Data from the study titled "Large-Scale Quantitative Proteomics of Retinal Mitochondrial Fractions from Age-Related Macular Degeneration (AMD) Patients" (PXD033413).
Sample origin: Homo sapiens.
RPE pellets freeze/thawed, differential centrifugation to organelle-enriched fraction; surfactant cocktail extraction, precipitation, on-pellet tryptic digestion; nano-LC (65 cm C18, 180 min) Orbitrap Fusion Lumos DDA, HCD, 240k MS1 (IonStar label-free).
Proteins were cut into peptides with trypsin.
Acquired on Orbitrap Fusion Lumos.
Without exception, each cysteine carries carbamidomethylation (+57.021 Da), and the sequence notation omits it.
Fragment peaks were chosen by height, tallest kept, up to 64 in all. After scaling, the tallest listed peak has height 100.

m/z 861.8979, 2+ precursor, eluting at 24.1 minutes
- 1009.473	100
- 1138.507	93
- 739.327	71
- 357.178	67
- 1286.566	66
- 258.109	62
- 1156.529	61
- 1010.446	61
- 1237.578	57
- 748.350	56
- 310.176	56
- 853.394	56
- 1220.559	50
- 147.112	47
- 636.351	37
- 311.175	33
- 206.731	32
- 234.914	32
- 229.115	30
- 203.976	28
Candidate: LDQEVEGGRGDEQYK
Estimated confidence: very strong, 99%
PTMs: none
Chemical formula: C71H111N21O29
Share of listed intensity explained: 68%
Backbone bonds with an ion: 9 of 14
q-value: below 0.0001
Source protein: Dedicator of cytokinesis protein 5 (DOCK5, Q9H7D0)
Organism: Homo sapiens
Observed mass: 1721.781 Da
Stretches of unproven order: L1-D2, G7-R9, G10-D11, E12-Q13
Annotation: y1 +K = 147.112; y2 +Y = 310.176; y6 = 739.327; y9 +GGR = 1009.473; y10 +E = 1138.507; y11 +V = 1237.578; b2 +LD = 229.115; b3 +Q = 357.178; b11 = 1156.529; y11-NH3 = 1220.559; precursor-NH3++ = 853.394; int QE = 258.109